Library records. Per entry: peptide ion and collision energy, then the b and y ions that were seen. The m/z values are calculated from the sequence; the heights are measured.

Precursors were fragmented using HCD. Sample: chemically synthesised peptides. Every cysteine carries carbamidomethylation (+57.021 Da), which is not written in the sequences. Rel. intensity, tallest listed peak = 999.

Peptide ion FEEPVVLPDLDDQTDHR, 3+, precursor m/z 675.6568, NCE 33
175.119(122) "y1"
277.118(619) "b2"
312.178(612) "y2"
386.173(17) "y6^2"
406.161(110) "b3"
500.228(62) "y8^2"
528.253(54) "y4"
557.742(38) "y9^2"
606.268(648) "y10^2"
656.311(126) "y5"
662.810(181) "y11^2"
712.344(72) "y12^2"
771.338(159) "y6"
810.405(30) "y14^2"
886.365(132) "y7"
999.449(127) "y8"
1114.476(118) "y9"
1211.529(999) "y10"
1324.613(147) "y11"
1423.681(67) "y12"

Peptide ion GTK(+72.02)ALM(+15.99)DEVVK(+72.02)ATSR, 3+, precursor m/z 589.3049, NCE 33
159.076(69) "b2"
175.119(308) "y1"
262.151(74) "y2"
272.160(59) "b5^2"
317.680(134) "y5^2"
345.678(64) "b6^2"
359.193(75) "b3"
363.199(228) "y3"
367.214(138) "y6^2"
403.192(27) "b7^2"
430.230(129) "b4"
434.236(739) "y4"
543.314(142) "b5"
634.352(959) "y5"
690.349(53) "b6"
733.420(999) "y6"
752.882(23) "b13^2"
805.376(72) "b7"
832.489(353) "y7"
934.419(99) "b8"
961.531(39) "y8"
1033.487(77) "b9"
1076.558(86) "y9"

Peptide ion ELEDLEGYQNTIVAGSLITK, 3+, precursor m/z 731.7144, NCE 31
147.113(200) "y1"
243.134(260) "b2"
248.160(274) "y2"
281.184(1) "y5^2"
361.245(149) "y3"
372.177(102) "b3"
451.289(12) "y9^2"
474.329(37) "y4"
487.203(175) "b4"
558.835(6) "y11^2"
561.361(90) "y5"
600.288(172) "b5"
618.382(479) "y6"
689.419(594) "y7"
704.396(34) "y13^2"
729.330(82) "b6"
786.352(89) "b7"
788.488(999) "y8"
797.428(5) "y15^2"
853.970(10) "y16^2"
901.572(271) "y9"
949.415(86) "b8"
1002.619(22) "y10"
1032.547(14) "y19^2"
1077.474(40) "b9"
1116.662(82) "y11"
1191.516(16) "b10"
1292.564(34) "b11"
1464.806(3) "y14"
1504.717(4) "b13"

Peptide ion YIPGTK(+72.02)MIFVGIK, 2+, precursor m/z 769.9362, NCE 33
147.113(156) "y1"
260.197(35) "y2"
277.155(42) "b2"
317.218(144) "y3"
416.287(76) "y4"
504.302(19) "y8^2"
554.825(36) "y9^2"
563.355(96) "y5"
631.862(999) "y11^2"
676.439(87) "y6"
807.480(157) "y7"
1007.596(74) "y8"
1108.643(74) "y9"
1165.665(150) "y10"
1262.718(324) "y11"

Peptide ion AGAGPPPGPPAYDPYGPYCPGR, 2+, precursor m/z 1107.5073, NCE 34
129.066(26) "b2"
175.119(163) "y1"
257.124(36) "b4"
329.193(120) "y3"
354.177(62) "b5"
451.230(71) "b6"
489.224(50) "y4"
605.304(39) "b8"
749.340(54) "y6"
805.359(88) "y14^2"
806.361(88) "y7"
930.922(125) "y17^2"
1066.477(999) "y9"
1181.504(51) "y10"
1512.658(109) "y13"
1609.710(64) "y14"
1763.785(79) "y16"

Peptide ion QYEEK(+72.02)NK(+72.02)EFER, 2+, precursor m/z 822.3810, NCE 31
175.119(521) "y1"
292.129(153) "b2"
304.162(225) "y2"
390.698(12) "y5^2"
421.172(147) "b3"
451.230(501) "y3"
547.777(30) "y7^2"
550.214(34) "b4"
580.273(421) "y4"
612.299(6) "y8^2"
735.325(25) "b10^2"
758.352(43) "y10^2"
780.389(538) "y5"
864.373(14) "b6"
894.432(999) "y6"
1094.548(450) "y7"
1223.590(430) "y8"
1352.633(443) "y9"
1515.696(24) "y10"

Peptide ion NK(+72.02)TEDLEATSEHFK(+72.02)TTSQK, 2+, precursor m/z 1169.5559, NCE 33
147.113(86) "y1"
315.166(999) "b2"
362.203(138) "y3"
416.214(131) "b3"
463.251(193) "y4"
564.299(227) "y5"
660.284(228) "b5"
764.415(193) "y6"
773.368(84) "b6"
911.483(201) "y7"
1048.542(251) "y8"
1161.527(92) "b10"
1264.617(127) "y10"
1365.664(107) "y11"
1436.702(271) "y12"
1565.744(122) "y13"
1793.855(111) "y15"